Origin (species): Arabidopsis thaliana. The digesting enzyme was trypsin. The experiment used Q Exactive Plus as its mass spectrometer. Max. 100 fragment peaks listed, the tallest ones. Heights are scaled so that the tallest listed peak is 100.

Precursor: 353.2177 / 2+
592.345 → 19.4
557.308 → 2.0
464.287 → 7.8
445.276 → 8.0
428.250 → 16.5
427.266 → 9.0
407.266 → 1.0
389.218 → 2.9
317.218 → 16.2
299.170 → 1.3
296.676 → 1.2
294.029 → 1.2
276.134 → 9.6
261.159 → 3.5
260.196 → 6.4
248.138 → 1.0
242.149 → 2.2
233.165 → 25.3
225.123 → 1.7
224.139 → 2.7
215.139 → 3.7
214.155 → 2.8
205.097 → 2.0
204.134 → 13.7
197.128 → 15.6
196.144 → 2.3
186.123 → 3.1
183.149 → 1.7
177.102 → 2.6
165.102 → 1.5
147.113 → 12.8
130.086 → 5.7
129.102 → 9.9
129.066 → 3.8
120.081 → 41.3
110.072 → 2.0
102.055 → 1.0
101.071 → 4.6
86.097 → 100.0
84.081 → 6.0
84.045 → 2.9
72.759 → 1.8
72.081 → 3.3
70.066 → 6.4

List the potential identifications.
IGAFIGK
How sure: high

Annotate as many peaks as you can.
immonium L/I	86.097
immonium F	120.081
internal-FI-CO	233.165
y6	592.345
y3	317.218
y2	204.134
y1	147.113
y1-H2O	129.102
internal-GAF	276.134
y4	464.287
immonium K-NH3	84.081
y1-NH3	130.086
internal-GA-CO	101.071
internal-GA	129.066
internal-FI	261.159
y2-H2O	186.123
b4	389.218
a3	214.155
b3-H2O	224.139
b3	242.149
y6++	296.676

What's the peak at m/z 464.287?
The ion at m/z 464.287 is y4, corresponding to the last 4 residues (FIGK), charge 1+.

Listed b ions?
b3 and b4.

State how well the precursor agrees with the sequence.
The calculated value is m/z 353.2183, and the resulting error is -1.8 ppm.